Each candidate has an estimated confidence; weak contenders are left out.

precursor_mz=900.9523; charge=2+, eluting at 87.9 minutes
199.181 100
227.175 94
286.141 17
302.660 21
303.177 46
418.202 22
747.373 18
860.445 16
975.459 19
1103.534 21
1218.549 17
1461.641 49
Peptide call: LLLGDADGADLTEVDAGR
Certainty: very strong
Mods: none; Intensity explained: 95%; Cleavages seen: 9 of 17; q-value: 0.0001; Measured neutral mass: 1799.890 Da; Order taken from the database: G4-A6, G8-A9, T12-V14, A16-R18
Peak assignments:
199.181 100 a2
227.175 94 b2
286.141 17 int LGD
302.660 21 ?
303.177 46 y3
418.202 22 y4
747.373 18 y7
860.445 16 y8
975.459 19 y9
1103.534 21 y11
1218.549 17 y12
1461.641 49 y15

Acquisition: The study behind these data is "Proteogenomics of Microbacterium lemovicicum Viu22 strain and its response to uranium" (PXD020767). The sample is from Microbacterium sp. LEw-1055. Conditions of this sample: strain: Viu22. Proteolytic enzyme: trypsin. For these measurements the instrument was Q Exactive HF.